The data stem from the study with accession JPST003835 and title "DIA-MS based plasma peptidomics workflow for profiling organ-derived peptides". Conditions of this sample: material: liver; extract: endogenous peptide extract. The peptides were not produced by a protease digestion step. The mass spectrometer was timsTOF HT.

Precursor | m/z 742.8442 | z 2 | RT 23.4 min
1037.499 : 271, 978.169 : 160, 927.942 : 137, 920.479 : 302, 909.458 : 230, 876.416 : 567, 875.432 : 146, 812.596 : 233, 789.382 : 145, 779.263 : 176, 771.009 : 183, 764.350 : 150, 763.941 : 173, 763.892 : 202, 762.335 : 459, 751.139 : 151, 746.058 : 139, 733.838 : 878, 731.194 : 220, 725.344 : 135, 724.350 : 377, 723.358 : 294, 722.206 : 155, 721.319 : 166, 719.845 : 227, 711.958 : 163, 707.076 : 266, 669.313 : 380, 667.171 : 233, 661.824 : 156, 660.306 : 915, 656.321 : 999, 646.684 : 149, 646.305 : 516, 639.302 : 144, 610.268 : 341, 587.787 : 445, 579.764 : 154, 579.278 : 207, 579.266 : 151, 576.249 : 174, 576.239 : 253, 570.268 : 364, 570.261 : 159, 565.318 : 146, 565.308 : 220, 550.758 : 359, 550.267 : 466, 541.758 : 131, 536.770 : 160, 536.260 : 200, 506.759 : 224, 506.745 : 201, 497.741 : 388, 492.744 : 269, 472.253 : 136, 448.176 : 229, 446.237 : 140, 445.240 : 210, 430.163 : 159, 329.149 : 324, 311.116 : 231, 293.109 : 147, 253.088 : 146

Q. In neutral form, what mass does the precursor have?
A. 1483.674 Da, obtained as 2 × (m/z − 1.00728).

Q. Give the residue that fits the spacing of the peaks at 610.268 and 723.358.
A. For a gap of 113.090, the match is leucine or isoleucine (L/I), with residue mass 113.084.

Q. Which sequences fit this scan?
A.
1. [Acetyl]-MHHQSVLHSGYF (confident)

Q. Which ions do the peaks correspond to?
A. 656.321 -> y11²⁺, 660.306 -> b11²⁺, 733.838 -> prec-H2O²⁺, 550.267 -> b9²⁺, 762.335 -> b6, 587.787 -> y10²⁺, 497.741 -> b8-H2O²⁺, 610.268 -> y5, 329.149 -> y2, 723.358 -> y6, 1037.499 -> y9, 576.239 -> b4, 311.116 -> b2, 909.458 -> y8, 448.176 -> b3, 579.278 -> y10-NH3²⁺, 506.745 -> b8²⁺, 430.163 -> b3-H2O, 570.261 -> b10-NH3²⁺, 293.109 -> b2-H2O, 875.432 -> b7, 541.758 -> b9-NH3²⁺

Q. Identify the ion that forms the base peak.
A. The peak at m/z 656.321 is the ion y11²⁺, which here means the last 11 residues (HHQSVLHSGYF), charge 2+.

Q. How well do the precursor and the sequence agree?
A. The deviation from the calculated m/z of 742.8406 is +4.8 ppm.